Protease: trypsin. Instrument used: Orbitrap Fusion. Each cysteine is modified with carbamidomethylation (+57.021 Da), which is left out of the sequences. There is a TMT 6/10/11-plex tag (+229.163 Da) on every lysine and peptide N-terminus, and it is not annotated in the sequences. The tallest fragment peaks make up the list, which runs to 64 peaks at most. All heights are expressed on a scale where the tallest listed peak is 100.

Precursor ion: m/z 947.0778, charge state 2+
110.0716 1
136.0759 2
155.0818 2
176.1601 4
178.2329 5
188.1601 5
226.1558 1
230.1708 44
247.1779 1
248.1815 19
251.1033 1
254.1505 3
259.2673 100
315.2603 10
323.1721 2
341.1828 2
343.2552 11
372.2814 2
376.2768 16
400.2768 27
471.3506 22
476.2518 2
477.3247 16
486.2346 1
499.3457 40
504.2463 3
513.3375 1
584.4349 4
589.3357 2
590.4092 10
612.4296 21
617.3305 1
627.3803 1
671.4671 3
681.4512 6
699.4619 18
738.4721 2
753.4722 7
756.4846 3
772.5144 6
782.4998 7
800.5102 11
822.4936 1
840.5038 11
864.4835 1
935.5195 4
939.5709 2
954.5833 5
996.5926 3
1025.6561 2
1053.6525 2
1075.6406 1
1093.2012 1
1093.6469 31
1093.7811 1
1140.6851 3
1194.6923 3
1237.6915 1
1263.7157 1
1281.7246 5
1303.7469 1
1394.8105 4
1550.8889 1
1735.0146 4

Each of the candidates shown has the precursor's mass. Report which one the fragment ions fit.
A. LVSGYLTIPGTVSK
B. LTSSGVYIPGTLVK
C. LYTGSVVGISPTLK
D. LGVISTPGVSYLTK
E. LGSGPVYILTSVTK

Candidate D. The counts of b and y ions that match are 3 for A, 3 for B, 5 for C, 22 for D and 5 for E.

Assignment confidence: 0.99
Peaks accounted for: 136.0759 imm(Y), 155.0818 internal PG, 230.1708 intact tag, 251.1033 internal SY, 254.1505 internal PGV, 315.2603 a1, 341.1828 internal PGVS, 343.2552 b1, 372.2814 a2, 376.2768 y1, 400.2768 b2, 471.3506 a3, 477.3247 y2, 499.3457 b3, 504.2463 internal PGVSY, 584.4349 a4, 589.3357 y9-NH3++, 590.4092 y3, 612.4296 b4, 617.3305 internal PGVSYL, 671.4671 a5, 681.4512 b5-H2O, 699.4619 b5, 753.4722 y4, 772.5144 a6, 782.4998 b6-H2O, 800.5102 b6, 822.4936 y5-H2O, 840.5038 y5, 939.5709 y6, 954.5833 b8, 996.5926 y7, 1025.6561 a9, 1053.6525 b9, 1075.6406 y8-H2O, 1093.6469 y8, 1140.6851 b10, 1194.6923 y9, 1263.7157 y10-H2O, 1281.7246 y10, 1303.7469 b11, 1394.8105 y11, 1550.8889 y13